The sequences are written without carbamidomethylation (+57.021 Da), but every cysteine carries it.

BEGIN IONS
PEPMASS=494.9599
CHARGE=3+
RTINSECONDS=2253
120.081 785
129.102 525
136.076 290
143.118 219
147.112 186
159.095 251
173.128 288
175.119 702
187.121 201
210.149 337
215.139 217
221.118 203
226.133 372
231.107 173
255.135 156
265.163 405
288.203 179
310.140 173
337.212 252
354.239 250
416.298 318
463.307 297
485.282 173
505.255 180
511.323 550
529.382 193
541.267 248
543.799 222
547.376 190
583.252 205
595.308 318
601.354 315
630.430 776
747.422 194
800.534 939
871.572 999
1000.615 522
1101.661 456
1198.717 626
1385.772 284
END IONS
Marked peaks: [(143.118, "a2"), (175.119, "y1"), (215.139, "internal IT"), (416.298, "y3"), (529.382, "y4"), (630.430, "y5"), (800.534, "y7"), (871.572, "y8"), (1000.615, "y9"), (1101.661, "y10"), (1198.717, "y11")]
Match: LGNPTEAGITILKR, 99%
Modifications: none
Elemental formula: C65H115N19O20
Precursor error: +0.9 ppm
Share of listed intensity explained: 42%
Bonds covered: 9 of 13
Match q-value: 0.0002
Protein match: PsbP C-terminal domain-containing protein (LOC112278852, A0A2K1L2L6)
Location: 201-214
Measured neutral mass: 1481.858 Da
Residues the ladder does not order: L1-N3, G8-I9, L12-K13

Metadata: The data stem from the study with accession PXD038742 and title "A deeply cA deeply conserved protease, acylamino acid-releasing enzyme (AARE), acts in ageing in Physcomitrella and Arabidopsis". The study examines the role of acylamino acid-releasing enzymes (AARE), proteases acting on oxidized proteins, in plant ageing in the moss Physcomitrella and in Arabidopsis. Proteomics here covers immunoprecipitations of Citrine-tagged PpAARE isoforms from Physcomitrella protonema to identify the tagged protein and its interaction partners, including other AARE isoforms. For digestion, trypsin was used. Measurements were performed with Q Exactive as the instrument.